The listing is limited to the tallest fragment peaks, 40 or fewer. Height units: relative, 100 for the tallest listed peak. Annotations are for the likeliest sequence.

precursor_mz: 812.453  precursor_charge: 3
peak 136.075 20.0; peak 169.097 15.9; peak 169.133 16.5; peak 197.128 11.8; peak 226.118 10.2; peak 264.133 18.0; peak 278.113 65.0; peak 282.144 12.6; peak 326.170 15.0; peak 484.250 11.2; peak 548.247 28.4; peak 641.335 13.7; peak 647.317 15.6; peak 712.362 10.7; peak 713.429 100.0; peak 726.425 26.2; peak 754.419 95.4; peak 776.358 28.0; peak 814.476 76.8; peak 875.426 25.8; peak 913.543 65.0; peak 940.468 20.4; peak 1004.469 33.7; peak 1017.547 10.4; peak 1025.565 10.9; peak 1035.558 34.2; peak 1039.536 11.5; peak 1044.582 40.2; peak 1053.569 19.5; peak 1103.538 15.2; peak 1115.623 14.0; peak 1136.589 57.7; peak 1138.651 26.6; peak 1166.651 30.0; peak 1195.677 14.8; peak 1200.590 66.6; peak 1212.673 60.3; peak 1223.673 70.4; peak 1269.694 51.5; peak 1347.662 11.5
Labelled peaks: 713.429 (y7), 814.476 (y8 +T), 913.543 (y9 +V), 1044.582 (y10 +M), 1115.623 (y11 +A), 1212.673 (y12 +P), 1269.694 (y13 +G), 641.335 (b7), 754.419 (b8 +L), 1053.569 (b11 +PTT), 1166.651 (b12 +L), 1223.673 (b13 +G), 1035.558 (b11-H2O), 726.425 (a8), 1025.565 (a11), 1138.651 (a12), 1195.677 (a13), 169.097 (int PA), 226.118 (int GPA)
Match: RPASTAGLPTTLGPAMVTPGVATIR
Confidence in the match: highly likely, 90%
Lower-ranked matches: none close
Molecular formula: C106H183N31O32S
Calculated mass: 2434.3366 Da
Bond coverage: 10 of 24
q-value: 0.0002
Observed mass: 2434.337 Da
Order taken from the database: R1-G7, P9-T11, P19-R25

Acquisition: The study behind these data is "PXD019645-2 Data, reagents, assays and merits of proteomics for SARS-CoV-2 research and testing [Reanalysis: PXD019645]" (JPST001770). Digestion protease: trypsin. MS/MS acquired on Orbitrap Fusion Lumos.